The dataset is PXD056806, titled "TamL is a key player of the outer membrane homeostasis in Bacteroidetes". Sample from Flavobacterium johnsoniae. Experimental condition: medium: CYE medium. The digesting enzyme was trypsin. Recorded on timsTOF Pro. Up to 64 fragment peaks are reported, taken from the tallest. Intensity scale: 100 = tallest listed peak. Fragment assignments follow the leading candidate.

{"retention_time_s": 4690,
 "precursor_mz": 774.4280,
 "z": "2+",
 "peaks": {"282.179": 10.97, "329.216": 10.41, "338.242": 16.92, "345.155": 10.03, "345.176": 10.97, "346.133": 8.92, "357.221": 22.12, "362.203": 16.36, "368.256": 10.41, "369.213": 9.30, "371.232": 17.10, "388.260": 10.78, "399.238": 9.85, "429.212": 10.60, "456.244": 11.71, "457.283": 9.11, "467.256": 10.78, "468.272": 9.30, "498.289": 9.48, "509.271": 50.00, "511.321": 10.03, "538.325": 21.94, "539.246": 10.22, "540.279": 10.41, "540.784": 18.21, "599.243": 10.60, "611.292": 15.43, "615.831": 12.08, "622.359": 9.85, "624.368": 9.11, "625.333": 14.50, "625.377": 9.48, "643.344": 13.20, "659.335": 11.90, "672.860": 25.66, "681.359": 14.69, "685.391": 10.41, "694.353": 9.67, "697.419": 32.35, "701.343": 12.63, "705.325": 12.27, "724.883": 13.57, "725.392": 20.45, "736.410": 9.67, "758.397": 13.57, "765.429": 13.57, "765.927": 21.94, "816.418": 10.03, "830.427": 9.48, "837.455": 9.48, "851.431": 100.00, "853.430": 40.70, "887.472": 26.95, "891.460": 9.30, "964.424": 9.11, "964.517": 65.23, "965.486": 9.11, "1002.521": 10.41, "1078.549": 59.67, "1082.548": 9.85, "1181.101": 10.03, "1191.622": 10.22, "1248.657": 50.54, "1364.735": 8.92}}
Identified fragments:
y3 +NTK 362.203
y4 +F 509.271
y5 +I 622.359
y6 +N 736.410
y7 +D 851.431
y8 +I 964.517
y9 +N 1078.549
y10 +I 1191.622
y11 +G 1248.657
y13++ +SI 724.883
b7 697.419
y3-NH3 345.176
y11-H2O++ 615.831
y12-NH3++ 672.860
b3-H2O 282.179
parent-H2O++ 765.429
internal-INID 456.244
parent-H2O++ isotope 765.927
Top candidate: VSIGINIDNIFNTK
Probability: 50%
Runners-up: VSIGLNIDNIFNTK (confidence 50%)
Leucine and isoleucine cannot be told apart here.